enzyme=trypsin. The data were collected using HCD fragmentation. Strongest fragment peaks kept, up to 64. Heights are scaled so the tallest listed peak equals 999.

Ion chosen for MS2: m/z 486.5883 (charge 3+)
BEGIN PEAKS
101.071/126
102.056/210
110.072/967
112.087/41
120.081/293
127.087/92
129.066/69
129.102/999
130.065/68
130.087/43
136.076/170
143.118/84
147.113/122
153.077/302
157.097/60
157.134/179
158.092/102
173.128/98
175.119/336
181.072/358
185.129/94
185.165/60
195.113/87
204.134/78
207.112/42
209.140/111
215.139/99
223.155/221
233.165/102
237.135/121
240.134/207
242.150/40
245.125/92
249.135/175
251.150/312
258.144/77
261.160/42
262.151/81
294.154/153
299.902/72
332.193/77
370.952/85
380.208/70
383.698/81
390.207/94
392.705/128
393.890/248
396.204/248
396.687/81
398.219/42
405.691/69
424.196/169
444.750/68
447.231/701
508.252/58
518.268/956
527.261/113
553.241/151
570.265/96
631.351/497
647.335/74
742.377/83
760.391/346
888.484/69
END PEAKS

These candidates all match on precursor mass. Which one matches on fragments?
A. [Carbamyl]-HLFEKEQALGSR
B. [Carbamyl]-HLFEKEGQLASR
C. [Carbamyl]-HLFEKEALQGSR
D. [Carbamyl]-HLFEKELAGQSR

Best fit: D
Totals of matched b and y ions: 9 for A, 9 for B, 10 for C and 12 for D.

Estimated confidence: 0.99
Peak assignments: 110.072 is Imm-H, 518.268 is y5, 447.231 is y4, 631.351 is y6, 181.072 is b1, 760.391 is y7, 175.119 is y1, 153.077 is a1, 120.081 is Imm-F, 102.056 is Imm-E, 240.134 is int(EK-H2O), 157.134 is int(LA-CO), 294.154 is b2, 101.071 is Imm-Q, 233.165 is int(LF-CO), 158.092 is y1-NH3, 570.265 is b4, 185.129 is int(LA), 390.207 is y3, 245.125 is y2-NH3, 742.377 is y7-H2O, 262.151 is y2, 258.144 is int(EK), 405.691 is b6-NH3^2, 888.484 is y8, 129.066 is int(AG), 444.750 is y8^2, 261.160 is int(LF), 112.087 is Imm-R-NH3, 242.150 is int(LAG)